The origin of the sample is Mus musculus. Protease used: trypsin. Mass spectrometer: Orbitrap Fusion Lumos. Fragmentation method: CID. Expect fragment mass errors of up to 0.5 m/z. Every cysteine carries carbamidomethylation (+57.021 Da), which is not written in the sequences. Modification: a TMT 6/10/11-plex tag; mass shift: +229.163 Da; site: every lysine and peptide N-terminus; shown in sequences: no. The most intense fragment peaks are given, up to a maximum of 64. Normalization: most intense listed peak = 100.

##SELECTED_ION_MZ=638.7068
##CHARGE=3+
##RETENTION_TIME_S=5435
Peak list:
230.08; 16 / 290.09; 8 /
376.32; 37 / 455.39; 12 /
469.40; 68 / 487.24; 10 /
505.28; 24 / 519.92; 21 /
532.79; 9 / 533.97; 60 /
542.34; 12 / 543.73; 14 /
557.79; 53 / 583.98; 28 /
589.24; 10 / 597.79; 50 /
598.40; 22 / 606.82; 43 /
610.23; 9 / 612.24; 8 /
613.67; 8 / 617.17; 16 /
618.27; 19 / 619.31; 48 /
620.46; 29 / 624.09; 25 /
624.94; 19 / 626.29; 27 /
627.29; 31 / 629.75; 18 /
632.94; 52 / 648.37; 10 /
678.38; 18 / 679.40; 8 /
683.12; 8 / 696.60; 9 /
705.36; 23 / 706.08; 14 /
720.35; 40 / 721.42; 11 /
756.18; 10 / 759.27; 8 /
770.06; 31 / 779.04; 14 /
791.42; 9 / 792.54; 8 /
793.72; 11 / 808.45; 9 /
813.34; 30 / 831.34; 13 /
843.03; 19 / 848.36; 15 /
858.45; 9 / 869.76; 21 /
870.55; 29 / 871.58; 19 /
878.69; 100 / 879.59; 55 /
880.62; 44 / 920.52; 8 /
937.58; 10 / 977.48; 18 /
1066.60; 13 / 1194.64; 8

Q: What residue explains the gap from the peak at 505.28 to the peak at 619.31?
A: The step is 114.03; asparagine (N) has residue mass 114.04 and matches it.

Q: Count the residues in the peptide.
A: Residues: 12.

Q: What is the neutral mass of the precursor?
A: Subtract 1.00728 from the m/z and multiply the result by 3: 1913.099 Da.

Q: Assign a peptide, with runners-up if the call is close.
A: VRPLLEEQTNEK (confidence 99%)

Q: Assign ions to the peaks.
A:
b6 2+	469.40
b7 2+	533.97
precursor-H2O 3+	632.94
b8 2+	597.79
y3	619.31
y4	720.35
y1	376.32
b11 2+	770.06
y2	505.28
b10 2+	705.36
y6	977.48
b4-NH3	678.38
y5	848.36
y5-NH3	831.34
b7	1066.60
y11 2+	793.72
y4 isotope	721.42
b6	937.58
b9 2+	648.37
y2-H2O	487.24
y8 2+	610.23
b5-NH3	791.42
b5	808.45
b10-H2O 2+	696.60
b4-NH3 isotope	679.40
b8	1194.64

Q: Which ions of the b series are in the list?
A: b5, b6, b7, b8, b9, b10 and b11.